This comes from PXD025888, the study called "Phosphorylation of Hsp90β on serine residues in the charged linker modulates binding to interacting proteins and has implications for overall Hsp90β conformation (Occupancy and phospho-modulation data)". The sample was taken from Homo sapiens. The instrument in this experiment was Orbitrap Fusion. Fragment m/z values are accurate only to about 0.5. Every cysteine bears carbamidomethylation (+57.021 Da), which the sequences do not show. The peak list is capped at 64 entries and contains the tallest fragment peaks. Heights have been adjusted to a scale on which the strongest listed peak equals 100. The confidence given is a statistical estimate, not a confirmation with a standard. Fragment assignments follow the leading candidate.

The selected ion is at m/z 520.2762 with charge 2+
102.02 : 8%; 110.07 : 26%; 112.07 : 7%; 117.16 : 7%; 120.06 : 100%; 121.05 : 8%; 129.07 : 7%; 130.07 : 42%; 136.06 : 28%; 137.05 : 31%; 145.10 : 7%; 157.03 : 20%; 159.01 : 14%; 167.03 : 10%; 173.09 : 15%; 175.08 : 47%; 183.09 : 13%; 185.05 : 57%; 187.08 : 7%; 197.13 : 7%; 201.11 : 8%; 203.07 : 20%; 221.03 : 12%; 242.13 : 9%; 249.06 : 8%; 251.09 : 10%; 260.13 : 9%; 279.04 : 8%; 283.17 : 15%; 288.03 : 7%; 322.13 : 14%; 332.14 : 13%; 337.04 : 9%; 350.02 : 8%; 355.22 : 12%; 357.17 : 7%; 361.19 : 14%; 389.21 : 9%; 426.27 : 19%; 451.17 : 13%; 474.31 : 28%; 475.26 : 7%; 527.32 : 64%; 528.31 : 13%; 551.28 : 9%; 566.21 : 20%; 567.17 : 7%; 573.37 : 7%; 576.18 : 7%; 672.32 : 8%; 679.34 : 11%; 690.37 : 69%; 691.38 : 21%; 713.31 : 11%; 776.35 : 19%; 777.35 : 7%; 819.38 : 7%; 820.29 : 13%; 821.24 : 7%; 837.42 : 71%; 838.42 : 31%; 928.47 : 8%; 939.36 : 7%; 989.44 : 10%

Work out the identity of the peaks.
120.06 → F immonium
837.42 → y7
690.37 → y6
527.32 → y5
185.05 → y1 or b2-H2O
175.08 → a2
838.42 → y7 13C
136.06 → Y immonium
691.38 → y6 13C
203.07 → b2
426.27 → y4
322.13 → a3
332.14 → b3-H2O
528.31 → y5 13C
355.22 → y3
167.03 → y1-H2O
242.13 → y2
672.32 → y6-H2O
350.02 → b3
819.38 → y7-H2O

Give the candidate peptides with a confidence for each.
* TTFYTALGR[Label:13C(6)15N(4)]	very high, 99%

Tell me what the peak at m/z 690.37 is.
It is y6 at m/z 690.37: the last 6 residues (YTALGR), charge 1+.

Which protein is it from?
Exportin-7 (XPO7, Q9UIA9), residues 666 to 674.